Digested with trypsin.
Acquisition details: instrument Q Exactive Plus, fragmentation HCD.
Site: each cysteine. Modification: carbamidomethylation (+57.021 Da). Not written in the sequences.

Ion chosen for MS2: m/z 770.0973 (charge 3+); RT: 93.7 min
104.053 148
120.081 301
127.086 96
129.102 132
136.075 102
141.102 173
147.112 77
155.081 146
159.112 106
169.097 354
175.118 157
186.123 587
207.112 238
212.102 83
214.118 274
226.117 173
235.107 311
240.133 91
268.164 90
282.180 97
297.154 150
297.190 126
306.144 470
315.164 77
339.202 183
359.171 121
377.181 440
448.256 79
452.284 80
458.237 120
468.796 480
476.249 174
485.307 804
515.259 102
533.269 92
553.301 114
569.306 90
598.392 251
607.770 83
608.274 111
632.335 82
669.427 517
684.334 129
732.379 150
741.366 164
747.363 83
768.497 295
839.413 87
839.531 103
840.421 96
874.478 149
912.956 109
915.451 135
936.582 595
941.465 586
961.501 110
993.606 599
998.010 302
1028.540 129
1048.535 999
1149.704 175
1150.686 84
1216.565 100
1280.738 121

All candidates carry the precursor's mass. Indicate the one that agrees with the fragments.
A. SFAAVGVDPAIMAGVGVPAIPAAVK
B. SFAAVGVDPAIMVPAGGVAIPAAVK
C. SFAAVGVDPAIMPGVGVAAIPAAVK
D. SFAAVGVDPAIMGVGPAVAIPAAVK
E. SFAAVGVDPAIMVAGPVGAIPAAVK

D, namely SFAAVGVDPAIMGVGPAVAIPAAVK. How many b and y ions does each candidate match? 16 for A, 17 for B, 17 for C, 21 for D and 16 for E.

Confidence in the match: confident, 99%
Identified fragments: y1 147.112, y3(2+) 159.112, y5 485.307, y6 598.392, y7 669.427, y8 768.497, y9 839.531, y10 936.582, y10(2+) 468.796, y11 993.606, y13 1149.704, y14 1280.738, b2 235.107, b3 306.144, b4 377.181, b5 476.249, b6 533.269, b7 632.335, b8 747.363, b10 915.451, b11 1028.540, y1-H2O 129.102, b4-H2O 359.171, b5-H2O 458.237, b6-H2O 515.259, a2 207.112, a5 448.256, internal GP-CO 127.086, internal PA-CO 141.102, internal GP 155.081, internal PA 169.097, internal GVG 214.118, internal GPA 226.117, internal PAA 240.133, internal PAV 268.164, internal PAI 282.180, internal PAVA 339.202, internal PAVAI 452.284, internal PAIMGV 569.306, imm. M 104.053, imm. F 120.081